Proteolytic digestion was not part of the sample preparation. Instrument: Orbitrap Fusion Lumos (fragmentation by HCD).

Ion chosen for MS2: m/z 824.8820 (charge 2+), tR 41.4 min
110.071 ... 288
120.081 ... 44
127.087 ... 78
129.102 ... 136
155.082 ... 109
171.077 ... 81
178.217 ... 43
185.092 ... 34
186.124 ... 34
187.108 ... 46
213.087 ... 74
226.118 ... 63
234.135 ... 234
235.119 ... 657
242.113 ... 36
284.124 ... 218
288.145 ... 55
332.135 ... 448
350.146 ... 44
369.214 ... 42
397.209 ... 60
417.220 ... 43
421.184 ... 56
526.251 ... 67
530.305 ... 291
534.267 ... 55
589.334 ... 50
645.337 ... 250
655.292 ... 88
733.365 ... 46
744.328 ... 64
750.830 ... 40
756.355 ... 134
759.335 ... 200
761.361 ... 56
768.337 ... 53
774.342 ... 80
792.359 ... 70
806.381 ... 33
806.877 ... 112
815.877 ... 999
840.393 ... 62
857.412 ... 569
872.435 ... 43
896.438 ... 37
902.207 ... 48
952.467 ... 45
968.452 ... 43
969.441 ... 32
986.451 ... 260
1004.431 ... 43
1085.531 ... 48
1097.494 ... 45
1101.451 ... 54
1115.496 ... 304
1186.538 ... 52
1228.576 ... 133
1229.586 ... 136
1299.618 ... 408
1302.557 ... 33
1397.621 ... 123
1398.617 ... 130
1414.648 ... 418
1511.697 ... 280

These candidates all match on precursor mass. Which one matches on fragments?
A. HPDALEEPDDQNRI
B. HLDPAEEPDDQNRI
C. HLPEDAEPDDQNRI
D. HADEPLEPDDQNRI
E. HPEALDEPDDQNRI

Choice A (HPDALEEPDDQNRI). Tally of matched b and y ions: 17 for A, 13 for B, 10 for C, 9 for D and 11 for E.

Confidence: 99%
Peak assignments:
- parent-H2O++, 815.877
- b2, 235.119
- y7, 857.412
- b3-H2O, 332.135
- y12, 1414.648
- y11, 1299.618
- y9, 1115.496
- y4, 530.305
- Imm-H, 110.071
- y13, 1511.697
- y8, 986.451
- y5, 645.337
- internal PDA, 284.124
- b13++, 759.335
- y10 13C, 1229.586
- y13++, 756.355
- y10, 1228.576
- y12-NH3 13C, 1398.617
- y12-NH3, 1397.621
- internal PDALEE, 655.292
- b7-H2O, 774.342
- internal PD, 213.087
- b7, 792.359
- internal PDALE, 526.251
- y7-NH3, 840.393
- internal PDAL, 397.209
- b4, 421.184
- b5, 534.267
- b10-H2O, 1101.451
- y9-H2O, 1097.494
- b3, 350.146
- b9, 1004.431
- y8-H2O, 968.452
- internal PD-CO, 185.092